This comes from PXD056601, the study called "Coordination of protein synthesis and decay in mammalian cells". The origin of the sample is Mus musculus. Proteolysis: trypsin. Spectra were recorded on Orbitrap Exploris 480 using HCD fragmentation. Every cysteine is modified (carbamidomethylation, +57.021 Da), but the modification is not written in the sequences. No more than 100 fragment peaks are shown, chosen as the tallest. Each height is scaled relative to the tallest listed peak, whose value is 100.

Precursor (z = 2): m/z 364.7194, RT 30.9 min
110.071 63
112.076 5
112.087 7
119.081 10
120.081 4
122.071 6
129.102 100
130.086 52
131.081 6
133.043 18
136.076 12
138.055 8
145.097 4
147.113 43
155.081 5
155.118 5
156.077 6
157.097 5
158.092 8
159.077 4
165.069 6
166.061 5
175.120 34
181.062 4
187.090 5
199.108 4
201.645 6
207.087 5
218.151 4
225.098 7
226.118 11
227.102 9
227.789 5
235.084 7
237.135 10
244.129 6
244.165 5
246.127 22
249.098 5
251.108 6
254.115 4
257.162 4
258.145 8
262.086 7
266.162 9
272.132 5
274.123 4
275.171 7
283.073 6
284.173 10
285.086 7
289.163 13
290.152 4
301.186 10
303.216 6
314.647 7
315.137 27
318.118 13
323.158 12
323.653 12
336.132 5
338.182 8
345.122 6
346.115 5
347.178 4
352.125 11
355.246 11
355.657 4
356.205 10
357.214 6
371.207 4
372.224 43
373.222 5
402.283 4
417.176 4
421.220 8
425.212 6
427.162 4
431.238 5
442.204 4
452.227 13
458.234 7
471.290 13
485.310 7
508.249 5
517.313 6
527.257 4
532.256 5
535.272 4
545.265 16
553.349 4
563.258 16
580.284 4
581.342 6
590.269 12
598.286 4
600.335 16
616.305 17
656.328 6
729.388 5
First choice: KDIPGAK
P(correct): 99%
Mods: none
Elemental formula: C32H57N9O10
Calculated monoisotopic mass: 727.4228 Da
Explained intensity: 31%
Bonds covered: 6 of 6
Protein's organism: Mus musculus
Order taken from the database: none
Fragment annotation:
* 129.10 = y1-H2O
* 130.09 = y1-NH3
* 147.11 = y1
* 218.15 = y2
* 226.12 = b2-H2O
* 227.10 = b2-NH3
* 244.13 = b2
* 257.16 = y3-H2O
* 258.15 = y3-NH3
* 275.17 = y3
* 356.21 = prec-NH3++
* 357.21 = b3
* 372.22 = y4
* 485.31 = y5
* 600.34 = y6
Likely interfering peptide: TTCLASSSHK, charge 3, m/z 364.51; its peaks: y2 284.17, y4 458.23, y5 545.27, y6 616.31, y7 729.39